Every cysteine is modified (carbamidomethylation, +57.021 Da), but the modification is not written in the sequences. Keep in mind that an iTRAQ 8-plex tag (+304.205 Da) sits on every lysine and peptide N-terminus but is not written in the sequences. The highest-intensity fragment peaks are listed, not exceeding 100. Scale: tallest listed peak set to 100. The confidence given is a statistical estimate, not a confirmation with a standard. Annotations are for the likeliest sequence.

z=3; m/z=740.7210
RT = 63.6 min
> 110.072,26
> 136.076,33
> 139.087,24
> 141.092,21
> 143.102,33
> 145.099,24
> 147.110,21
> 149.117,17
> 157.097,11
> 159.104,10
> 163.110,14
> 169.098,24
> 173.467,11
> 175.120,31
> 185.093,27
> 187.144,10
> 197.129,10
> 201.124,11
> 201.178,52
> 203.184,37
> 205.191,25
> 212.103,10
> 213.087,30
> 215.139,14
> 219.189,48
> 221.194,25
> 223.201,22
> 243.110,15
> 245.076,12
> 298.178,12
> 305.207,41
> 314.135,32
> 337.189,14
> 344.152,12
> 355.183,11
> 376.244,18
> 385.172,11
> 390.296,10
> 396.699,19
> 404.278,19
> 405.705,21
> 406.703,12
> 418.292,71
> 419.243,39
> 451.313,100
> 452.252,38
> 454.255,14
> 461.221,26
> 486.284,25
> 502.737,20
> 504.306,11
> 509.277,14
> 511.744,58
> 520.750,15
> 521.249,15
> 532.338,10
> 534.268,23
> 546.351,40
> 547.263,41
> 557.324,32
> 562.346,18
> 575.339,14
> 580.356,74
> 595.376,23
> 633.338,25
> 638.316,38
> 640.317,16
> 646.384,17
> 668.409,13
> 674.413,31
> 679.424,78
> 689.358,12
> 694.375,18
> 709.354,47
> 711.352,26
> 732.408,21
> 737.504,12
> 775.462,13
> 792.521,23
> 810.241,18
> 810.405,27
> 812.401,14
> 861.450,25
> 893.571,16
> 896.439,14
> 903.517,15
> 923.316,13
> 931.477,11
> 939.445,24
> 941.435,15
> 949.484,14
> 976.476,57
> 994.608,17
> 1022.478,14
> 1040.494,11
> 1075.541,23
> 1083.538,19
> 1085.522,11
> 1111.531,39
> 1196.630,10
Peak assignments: 175.12 = y1 | 390.30 = a1 | 418.29 = b1 | 419.24 = y3 | 534.27 = y4 | 546.35 = b2 | 633.34 = y5 | 674.41 = b3 | 732.41 = y6 | 775.46 = b4 | 861.45 = y7 | 903.52 = b5 | 976.48 = y8 | 1075.54 = y9
Putative peptide: LQQTQNQVDEVVDIMR (99%)
Mods: only the fixed ones
Formula: C86[13C]7H158N27[15N]O32S
Precursor error: -5.0 ppm
Intensity explained: 18%
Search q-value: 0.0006
Residues the ladder does not order: N6-Q7, I14-M15

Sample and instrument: Sample organism: Sus scrofa domesticus. The peptides result from digestion with trypsin. Mass spectrometer: Orbitrap Fusion. Fragmentation method: HCD.